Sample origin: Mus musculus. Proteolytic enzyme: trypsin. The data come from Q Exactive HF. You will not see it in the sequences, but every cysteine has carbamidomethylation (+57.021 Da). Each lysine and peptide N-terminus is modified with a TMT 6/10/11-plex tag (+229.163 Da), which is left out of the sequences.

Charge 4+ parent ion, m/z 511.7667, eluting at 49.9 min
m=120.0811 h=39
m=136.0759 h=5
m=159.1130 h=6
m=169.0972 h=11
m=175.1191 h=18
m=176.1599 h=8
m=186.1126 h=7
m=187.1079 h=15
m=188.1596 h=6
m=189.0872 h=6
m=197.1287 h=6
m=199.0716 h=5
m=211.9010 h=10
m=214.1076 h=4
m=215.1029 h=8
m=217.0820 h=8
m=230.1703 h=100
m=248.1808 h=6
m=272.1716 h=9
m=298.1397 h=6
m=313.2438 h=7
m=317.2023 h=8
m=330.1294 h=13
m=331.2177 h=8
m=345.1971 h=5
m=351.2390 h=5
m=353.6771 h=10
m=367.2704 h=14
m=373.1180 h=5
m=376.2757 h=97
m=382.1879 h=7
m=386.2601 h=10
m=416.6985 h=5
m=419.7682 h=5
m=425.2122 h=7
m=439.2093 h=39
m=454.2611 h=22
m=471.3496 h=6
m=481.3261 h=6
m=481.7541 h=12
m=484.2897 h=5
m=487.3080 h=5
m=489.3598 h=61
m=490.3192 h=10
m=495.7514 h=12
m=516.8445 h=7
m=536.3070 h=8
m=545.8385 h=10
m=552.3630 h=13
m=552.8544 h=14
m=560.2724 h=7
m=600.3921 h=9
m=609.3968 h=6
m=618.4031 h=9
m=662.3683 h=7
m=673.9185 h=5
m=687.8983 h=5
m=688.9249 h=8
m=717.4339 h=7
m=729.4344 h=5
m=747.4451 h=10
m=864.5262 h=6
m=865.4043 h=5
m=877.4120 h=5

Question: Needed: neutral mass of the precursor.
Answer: Result 2043.038 Da; calc: (m/z − 1.00728) × 4.

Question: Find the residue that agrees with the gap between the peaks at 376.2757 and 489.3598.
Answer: The gap amounts to 113.0841; the matching residue is leucine or isoleucine (L/I) at residue mass 113.0841.

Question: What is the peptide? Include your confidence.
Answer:
1. SHHDGNLESDSFLK	0.99

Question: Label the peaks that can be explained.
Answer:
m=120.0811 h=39 [imm(F)]
m=136.0759 h=5 [?]
m=159.1130 h=6 [?]
m=169.0972 h=11 [?]
m=175.1191 h=18 [?]
m=176.1599 h=8 [?]
m=186.1126 h=7 [?]
m=187.1079 h=15 [?]
m=188.1596 h=6 [?]
m=189.0872 h=6 [?]
m=197.1287 h=6 [?]
m=199.0716 h=5 [?]
m=211.9010 h=10 [?]
m=214.1076 h=4 [?]
m=215.1029 h=8 [?]
m=217.0820 h=8 [?]
m=230.1703 h=100 [tag ion]
m=248.1808 h=6 [?]
m=272.1716 h=9 [?]
m=298.1397 h=6 [?]
m=313.2438 h=7 [?]
m=317.2023 h=8 [b1+]
m=330.1294 h=13 [?]
m=331.2177 h=8 [?]
m=345.1971 h=5 [?]
m=351.2390 h=5 [?]
m=353.6771 h=10 [b4++]
m=367.2704 h=14 [?]
m=373.1180 h=5 [?]
m=376.2757 h=97 [y1+]
m=382.1879 h=7 [b5++]
m=386.2601 h=10 [?]
m=416.6985 h=5 [?]
m=419.7682 h=5 [?]
m=425.2122 h=7 [?]
m=439.2093 h=39 [b6++]
m=454.2611 h=22 [b2+]
m=471.3496 h=6 [y2-H2O+]
m=481.3261 h=6 [?]
m=481.7541 h=12 [?]
m=484.2897 h=5 [?]
m=487.3080 h=5 [?]
m=489.3598 h=61 [y2+]
m=490.3192 h=10 [?]
m=495.7514 h=12 [b7++]
m=516.8445 h=7 [?]
m=536.3070 h=8 [?]
m=545.8385 h=10 [?]
m=552.3630 h=13 [?]
m=552.8544 h=14 [?]
m=560.2724 h=7 [b8++]
m=600.3921 h=9 [?]
m=609.3968 h=6 [?]
m=618.4031 h=9 [?]
m=662.3683 h=7 [?]
m=673.9185 h=5 [?]
m=687.8983 h=5 [?]
m=688.9249 h=8 [?]
m=717.4339 h=7 [?]
m=729.4344 h=5 [?]
m=747.4451 h=10 [?]
m=864.5262 h=6 [?]
m=865.4043 h=5 [?]
m=877.4120 h=5 [b6+]

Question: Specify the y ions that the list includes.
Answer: y1 and y2.

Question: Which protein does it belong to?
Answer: Protein SON (Son, Q9QX47), residues 142 to 155.

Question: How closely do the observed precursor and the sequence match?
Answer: Since the calculated m/z is 511.7680, the error works out to -2.5 ppm.